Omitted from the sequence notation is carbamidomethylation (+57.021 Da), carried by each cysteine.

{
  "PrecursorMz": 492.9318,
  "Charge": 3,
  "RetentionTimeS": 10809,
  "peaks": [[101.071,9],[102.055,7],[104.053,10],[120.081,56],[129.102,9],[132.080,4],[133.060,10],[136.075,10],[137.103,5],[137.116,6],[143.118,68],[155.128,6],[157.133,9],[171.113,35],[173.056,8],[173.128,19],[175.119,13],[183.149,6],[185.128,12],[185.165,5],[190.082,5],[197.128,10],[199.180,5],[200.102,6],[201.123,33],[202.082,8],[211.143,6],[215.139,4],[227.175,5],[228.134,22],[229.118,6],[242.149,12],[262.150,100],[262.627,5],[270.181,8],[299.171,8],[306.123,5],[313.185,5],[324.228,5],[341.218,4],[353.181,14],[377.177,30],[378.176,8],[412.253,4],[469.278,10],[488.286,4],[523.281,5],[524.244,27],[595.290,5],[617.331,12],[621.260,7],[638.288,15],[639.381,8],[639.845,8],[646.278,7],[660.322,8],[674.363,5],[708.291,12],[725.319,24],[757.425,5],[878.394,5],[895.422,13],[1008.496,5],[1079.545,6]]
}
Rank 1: GLVQALGLSNFN[+0.9840]SR
Assignment confidence: near certain
Mods: deamidation on N12
Molecular formula: C64H105N19O21
Monoisotopic mass: 1475.7732 Da
Cleavages seen: 12 of 13
Protein match: Aldo-keto reductase family 1 member A1 (AKR1A1, P14550)
Residues: 154-167
Precursor neutral mass: 1475.774 Da
Stretches of unproven order: G1-L2
Peak identities:
175.119: y1
262.150: y2
377.177: y3
524.244: y4
262.627: y4^2
638.288: y5
725.319: y6
895.422: y8
1079.545: y10
171.113: b2
270.181: b3
469.278: b5
639.381: b7
621.260: y5-NH3
708.291: y6-NH3
878.394: y8-NH3
143.118: a2
157.133: internal-AL-CO
173.128: internal-LS-CO
185.128: internal-AL
200.102: internal-QA
201.123: internal-LS
202.082: internal-SN
228.134: internal-VQ
242.149: internal-ALG
299.171: internal-VQA
313.185: internal-QAL
341.218: internal-LVQ
412.253: internal-LVQA
101.071: immonium Q
120.081: immonium F

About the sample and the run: The specimen is from Homo sapiens. Sample details: material: FFPE prostate tissue; method: super-SILAC spike-in, SAX fractionation, Q Exactive. The peptides come from proteins digested with trypsin. Dissociation method: HCD.